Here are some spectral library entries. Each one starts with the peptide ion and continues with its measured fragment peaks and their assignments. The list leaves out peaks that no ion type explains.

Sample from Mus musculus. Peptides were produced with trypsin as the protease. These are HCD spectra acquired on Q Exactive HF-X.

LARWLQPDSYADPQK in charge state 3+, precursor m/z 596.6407
```
m/z=129.102; I=52; ion=y1-H2O
m/z=130.087; I=13; ion=y1-NH3
m/z=136.076; I=30; ion=immonium Y
m/z=147.113; I=21; ion=y1
m/z=157.133; I=11; ion=a2
m/z=159.091; I=20; ion=immonium W
m/z=185.092; I=8; ion=int PD-CO
m/z=213.086; I=28; ion=int PD
m/z=226.118; I=26; ion=int QP
m/z=242.149; I=8; ion=int LQ
m/z=258.144; I=8; ion=y2-NH3
m/z=300.118; I=12; ion=int PDS
m/z=341.227; I=12; ion=b3
m/z=372.224; I=100; ion=y3
m/z=487.251; I=15; ion=y4
m/z=510.734; I=15; ion=y9²⁺
m/z=527.311; I=16; ion=b4
m/z=558.287; I=23; ion=y5
m/z=612.400; I=16; ion=a5
m/z=640.395; I=51; ion=b5
m/z=649.243; I=21; ion=int PDSYAD
m/z=721.352; I=17; ion=y6
m/z=740.455; I=20; ion=a6
m/z=768.452; I=84; ion=b6
m/z=808.380; I=36; ion=y7
m/z=923.403; I=20; ion=y8
m/z=1002.441; I=8; ion=y9-H2O
m/z=1020.463; I=48; ion=y9
```
ID confidence: near certain

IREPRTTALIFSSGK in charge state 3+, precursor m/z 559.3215
```
m/z=120.081; I=39; ion=immonium F
m/z=129.102; I=100; ion=y1-H2O
m/z=130.087; I=33; ion=y1-NH3
m/z=147.113; I=50; ion=y1
m/z=204.134; I=29; ion=y2
m/z=291.166; I=18; ion=y3
m/z=371.240; I=14; ion=a3
m/z=399.234; I=38; ion=b3
m/z=519.801; I=19; ion=b9²⁺
m/z=553.321; I=26; ion=parent-H2O³⁺
m/z=576.352; I=38; ion=b10²⁺
m/z=639.365; I=47; ion=y12²⁺
m/z=649.883; I=25; ion=b11²⁺
m/z=684.890; I=14; ion=b12-NH3²⁺
m/z=693.406; I=27; ion=b12²⁺
m/z=703.892; I=27; ion=y13²⁺
m/z=736.913; I=22; ion=b13²⁺
m/z=751.437; I=21; ion=y7
m/z=765.425; I=32; ion=b14²⁺
```
ID confidence: near certain

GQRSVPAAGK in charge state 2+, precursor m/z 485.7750
```
m/z=70.066; I=9; ion=immonium P
m/z=72.082; I=3; ion=immonium V
m/z=84.081; I=37; ion=immonium K-NH3
m/z=101.108; I=7; ion=immonium K
m/z=129.102; I=71; ion=y1-H2O
m/z=130.086; I=28; ion=y1-NH3
m/z=141.102; I=7; ion=int PA-CO
m/z=147.113; I=51; ion=y1
m/z=158.092; I=3; ion=a2
m/z=169.061; I=3; ion=b2-NH3
m/z=169.098; I=10; ion=int PA
m/z=186.088; I=5; ion=b2
m/z=186.124; I=31; ion=y2-H2O
m/z=187.108; I=7; ion=y2-NH3
m/z=204.135; I=100; ion=y2
m/z=240.136; I=8; ion=int PAA
m/z=275.171; I=39; ion=y3
m/z=297.157; I=3; ion=int PAAG
m/z=313.174; I=11; ion=b6²⁺
m/z=342.186; I=5; ion=b3
m/z=346.209; I=4; ion=y4
m/z=348.694; I=13; ion=b7²⁺
m/z=384.213; I=7; ion=b8²⁺
m/z=429.220; I=7; ion=b4
m/z=443.262; I=29; ion=y5
m/z=457.261; I=3; ion=y9²⁺
m/z=476.772; I=5; ion=parent-H2O²⁺
m/z=477.265; I=8; ion=parent-NH3²⁺
m/z=500.294; I=13; ion=a5
m/z=528.288; I=34; ion=b5
m/z=668.383; I=9; ion=a7
m/z=696.381; I=30; ion=b7
m/z=739.422; I=18; ion=a8
m/z=767.414; I=31; ion=b8
m/z=796.441; I=6; ion=a9
m/z=824.444; I=18; ion=b9
```
ID confidence: near certain